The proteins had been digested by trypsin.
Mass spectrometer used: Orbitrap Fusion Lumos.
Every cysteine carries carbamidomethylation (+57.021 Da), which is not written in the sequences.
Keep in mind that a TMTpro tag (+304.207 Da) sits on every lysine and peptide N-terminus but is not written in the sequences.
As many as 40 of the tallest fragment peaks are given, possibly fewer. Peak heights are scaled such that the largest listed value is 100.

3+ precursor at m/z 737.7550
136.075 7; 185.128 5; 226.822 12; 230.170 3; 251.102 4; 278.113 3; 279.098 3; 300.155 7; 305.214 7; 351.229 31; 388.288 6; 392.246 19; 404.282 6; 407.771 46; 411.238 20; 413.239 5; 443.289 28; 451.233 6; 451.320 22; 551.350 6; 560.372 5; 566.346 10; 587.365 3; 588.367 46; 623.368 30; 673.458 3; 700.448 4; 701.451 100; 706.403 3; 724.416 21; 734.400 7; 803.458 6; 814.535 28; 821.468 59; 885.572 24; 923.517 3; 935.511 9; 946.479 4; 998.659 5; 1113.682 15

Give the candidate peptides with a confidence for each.
SPVLLALDYNPTGDK (99%)

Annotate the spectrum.
451.320 y1
566.346 y2
623.368 y3
724.416 y4
821.468 y5
411.238 y5^2
935.511 y6
392.246 b1
588.367 b3
701.451 b4
814.535 b5
885.572 b6
998.659 b7
1113.682 b8
706.403 y4-H2O
803.458 y5-H2O
560.372 a3
673.458 a4
185.128 int LA
251.102 int DY-CO
278.113 int YN
279.098 int DY
300.155 int ALD
413.239 int LALD
136.075 immonium Y
305.214 intact tag

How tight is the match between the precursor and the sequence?
m/z (calc) = 737.7554; error = -0.5 ppm.